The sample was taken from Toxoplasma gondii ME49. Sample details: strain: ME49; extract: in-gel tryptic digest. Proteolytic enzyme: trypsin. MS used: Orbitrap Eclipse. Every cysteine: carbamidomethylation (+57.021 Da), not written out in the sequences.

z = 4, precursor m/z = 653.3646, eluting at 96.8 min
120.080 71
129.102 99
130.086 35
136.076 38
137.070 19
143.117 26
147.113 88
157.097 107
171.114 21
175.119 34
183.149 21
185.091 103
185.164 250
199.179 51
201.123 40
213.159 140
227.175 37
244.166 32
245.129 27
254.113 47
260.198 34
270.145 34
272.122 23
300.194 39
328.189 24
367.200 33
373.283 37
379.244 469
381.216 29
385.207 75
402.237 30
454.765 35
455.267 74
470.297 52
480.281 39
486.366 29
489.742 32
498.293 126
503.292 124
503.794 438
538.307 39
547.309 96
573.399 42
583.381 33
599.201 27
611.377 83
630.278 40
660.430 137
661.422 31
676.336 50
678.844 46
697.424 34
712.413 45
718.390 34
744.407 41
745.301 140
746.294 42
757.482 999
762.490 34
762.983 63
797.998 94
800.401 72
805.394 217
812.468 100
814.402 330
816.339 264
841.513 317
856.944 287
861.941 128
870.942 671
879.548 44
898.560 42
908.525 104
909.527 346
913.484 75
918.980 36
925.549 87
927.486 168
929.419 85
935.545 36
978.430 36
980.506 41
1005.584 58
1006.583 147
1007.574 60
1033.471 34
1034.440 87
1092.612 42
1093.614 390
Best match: KAEEGDDALSALRPSSLLPSSLLLK [high]
Modifications: none
Formula: C114H196N30O39
Calculated monoisotopic mass: 2609.4276 Da
Share of listed intensity explained: 55%
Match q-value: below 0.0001
From protein: START-2 domain protein (TGME49_252430, S8FAR3)
Stretches of unproven order: K1-D6, L12-R13, P14-S16
Assignments:
y1: 147.113
y2: 260.198
y3: 373.283
y4: 486.366
y5: 573.399
y6: 660.430
y7: 757.482
y7^2: 379.244
y14^2: 762.490
y15^2: 797.998
y16^2: 841.513
b6: 630.278
b7: 745.301
b8: 816.339
b9: 929.419
b13^2: 678.844
b16^2: 814.402
b17^2: 870.942
b18^2: 927.486
y1-H2O: 129.102
y1-NH3: 130.086
y13-NH3^2: 697.424
b16-H2O^2: 805.394
b17-H2O^2: 861.941
b18-NH3^2: 918.980
PS-CO internal: 157.097
PS internal: 185.091
LL-CO internal: 199.179
LS internal: 201.123
LL internal: 227.175
PSS-H2O internal: 254.113
PSS internal: 272.122
PSSL internal: 385.207
PSSLL internal: 498.293
PSSLLL internal: 611.377
Further peaks fit a co-eluting peptide: LVSPPFIAVFSK (2+), giving b2 213.159, b3 300.194, y3 381.216, y4 480.281, y8 908.525, y9 1005.584, y10 1092.612